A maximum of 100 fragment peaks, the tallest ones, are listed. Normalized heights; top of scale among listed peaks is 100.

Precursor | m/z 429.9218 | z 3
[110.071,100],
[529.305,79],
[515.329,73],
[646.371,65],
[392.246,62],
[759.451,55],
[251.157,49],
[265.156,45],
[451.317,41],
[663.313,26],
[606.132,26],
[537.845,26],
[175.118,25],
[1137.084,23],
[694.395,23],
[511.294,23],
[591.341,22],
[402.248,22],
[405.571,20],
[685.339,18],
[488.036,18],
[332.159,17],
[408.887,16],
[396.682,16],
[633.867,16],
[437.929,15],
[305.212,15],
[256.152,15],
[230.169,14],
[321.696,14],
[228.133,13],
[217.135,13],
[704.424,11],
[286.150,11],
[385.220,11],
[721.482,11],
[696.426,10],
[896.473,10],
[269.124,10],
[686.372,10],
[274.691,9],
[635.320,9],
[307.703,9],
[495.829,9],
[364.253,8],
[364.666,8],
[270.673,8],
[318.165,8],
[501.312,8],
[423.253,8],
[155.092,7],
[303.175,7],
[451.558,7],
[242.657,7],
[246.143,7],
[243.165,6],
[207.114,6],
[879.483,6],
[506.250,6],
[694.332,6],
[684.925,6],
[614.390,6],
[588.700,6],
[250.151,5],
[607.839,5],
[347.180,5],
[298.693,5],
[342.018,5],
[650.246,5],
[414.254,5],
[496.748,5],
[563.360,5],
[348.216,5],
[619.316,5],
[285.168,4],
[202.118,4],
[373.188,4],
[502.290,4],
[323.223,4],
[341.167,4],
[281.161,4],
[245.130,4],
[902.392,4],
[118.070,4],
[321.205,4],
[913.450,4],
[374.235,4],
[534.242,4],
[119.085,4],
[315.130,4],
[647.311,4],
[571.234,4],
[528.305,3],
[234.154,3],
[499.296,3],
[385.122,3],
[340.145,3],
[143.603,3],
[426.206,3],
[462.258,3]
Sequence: (tmtpro)-SHIMLVQR
Probability: 0.99
Molecular formula: C50[13C]7H99N15[15N]2O14S
Calculated monoisotopic mass: 1286.7454 Da
From protein: N-terminal EF-hand calcium-binding protein 1 (NECAB1, Q8N987)
Neutral mass: 1286.744 Da
Stretches of unproven order: none
Peak labels: 175.12 (y1); 303.18 (y2); 402.25 (y3); 515.33 (y4); 646.37 (y5); 759.45 (y6); 392.25 (b1); 529.31 (b2); 265.16 (b2++); 321.70 (b3++); 285.17 (y2-H2O); 286.15 (y2-NH3); 385.22 (y3-NH3); 879.48 (y7-NH3); 511.29 (b2-H2O); 256.15 (b2-H2O++); 364.25 (a1); 501.31 (a2); 614.39 (a3); 217.14 (int. IM-CO); 228.13 (int. VQ); 245.13 (int. IM); 110.07 (imm H); 305.21 (tag ion)

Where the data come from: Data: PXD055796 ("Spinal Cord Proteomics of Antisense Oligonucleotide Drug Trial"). The sample originates from Homo sapiens. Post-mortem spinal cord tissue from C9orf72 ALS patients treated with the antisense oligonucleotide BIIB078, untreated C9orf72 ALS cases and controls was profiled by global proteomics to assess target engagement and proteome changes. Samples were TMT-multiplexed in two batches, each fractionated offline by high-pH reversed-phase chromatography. Digestion of the proteins employed trypsin. The mass spectrometer used was Orbitrap Astral, with HCD as the fragmentation method.